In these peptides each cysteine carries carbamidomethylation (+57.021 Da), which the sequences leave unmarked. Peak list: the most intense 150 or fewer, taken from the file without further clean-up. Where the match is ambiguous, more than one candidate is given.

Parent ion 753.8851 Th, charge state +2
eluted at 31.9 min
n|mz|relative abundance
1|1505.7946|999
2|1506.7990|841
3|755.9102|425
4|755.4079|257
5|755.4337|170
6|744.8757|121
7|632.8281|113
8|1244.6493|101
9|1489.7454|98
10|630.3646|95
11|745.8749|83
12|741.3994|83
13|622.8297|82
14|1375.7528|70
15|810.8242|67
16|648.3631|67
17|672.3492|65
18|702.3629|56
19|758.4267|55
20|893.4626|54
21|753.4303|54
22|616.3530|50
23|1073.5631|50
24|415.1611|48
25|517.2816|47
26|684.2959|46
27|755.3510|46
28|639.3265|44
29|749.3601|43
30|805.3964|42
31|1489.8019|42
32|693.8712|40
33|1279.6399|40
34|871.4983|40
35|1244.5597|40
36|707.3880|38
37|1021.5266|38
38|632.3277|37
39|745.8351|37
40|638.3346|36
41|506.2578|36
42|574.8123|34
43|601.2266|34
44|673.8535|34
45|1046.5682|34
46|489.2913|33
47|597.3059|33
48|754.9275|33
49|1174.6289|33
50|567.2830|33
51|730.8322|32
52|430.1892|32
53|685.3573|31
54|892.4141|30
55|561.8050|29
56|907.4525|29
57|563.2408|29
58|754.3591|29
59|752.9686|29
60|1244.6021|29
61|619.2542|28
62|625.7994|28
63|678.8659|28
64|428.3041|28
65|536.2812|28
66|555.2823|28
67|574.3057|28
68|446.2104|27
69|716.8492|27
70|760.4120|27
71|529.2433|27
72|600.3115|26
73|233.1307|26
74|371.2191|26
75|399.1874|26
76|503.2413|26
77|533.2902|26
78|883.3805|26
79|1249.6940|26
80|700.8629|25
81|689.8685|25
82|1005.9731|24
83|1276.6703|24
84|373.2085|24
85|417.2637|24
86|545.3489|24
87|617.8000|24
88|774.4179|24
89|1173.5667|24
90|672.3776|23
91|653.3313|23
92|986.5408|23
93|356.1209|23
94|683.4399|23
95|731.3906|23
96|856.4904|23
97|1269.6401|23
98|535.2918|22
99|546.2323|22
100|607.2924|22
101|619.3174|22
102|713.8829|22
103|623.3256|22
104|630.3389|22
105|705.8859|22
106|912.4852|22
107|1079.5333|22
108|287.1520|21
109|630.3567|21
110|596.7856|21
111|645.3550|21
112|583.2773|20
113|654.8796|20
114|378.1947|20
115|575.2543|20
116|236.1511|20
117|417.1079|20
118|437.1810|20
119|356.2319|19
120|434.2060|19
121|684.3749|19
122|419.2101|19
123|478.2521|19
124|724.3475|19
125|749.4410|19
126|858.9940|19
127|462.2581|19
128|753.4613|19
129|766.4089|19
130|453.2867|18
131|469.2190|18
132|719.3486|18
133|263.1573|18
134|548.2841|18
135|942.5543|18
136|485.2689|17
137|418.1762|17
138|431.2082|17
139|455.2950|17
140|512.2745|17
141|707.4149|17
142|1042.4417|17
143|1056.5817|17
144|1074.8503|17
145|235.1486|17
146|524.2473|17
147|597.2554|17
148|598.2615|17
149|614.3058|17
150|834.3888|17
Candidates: {"YVGNSDLQLERVN": 0.85}
PTMs: none
Formula: C64H103N19O23
Monoisotopic mass: 1505.7474 Da
Error: +5.5 ppm
Explained intensity: 10%
Cleavages seen: 9 of 12
Neutral mass: 1505.756 Da
Stretches of unproven order: G3-N4, E10-R11, V12-N13
Annotation: precursor-18(2+) 744.8757, y6-17 741.3994, y11(2+) 622.8297, y12(2+) 672.3492, y6 758.4267, y9 1073.5631, y4 517.2816, b7 749.3601, y7 871.4983, b11(2+) 638.3346, y11 1244.6021, y8 986.5408, y11(2+) iso1 623.3256, y5 630.3567, b4 434.2060, a2 235.1486, y11-17(2+) 614.3058

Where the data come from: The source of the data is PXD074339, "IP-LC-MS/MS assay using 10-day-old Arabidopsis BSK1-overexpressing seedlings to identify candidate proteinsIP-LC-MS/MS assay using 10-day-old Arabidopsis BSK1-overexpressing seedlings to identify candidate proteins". The sample under study is from Arabidopsis thaliana. The sample: material: seedlings; time: 10 days; extract: anti-GFP immunoprecipitation. The proteins underwent trypsin digestion. Instrument used: timsTOF Pro. Fragmentation used: CID.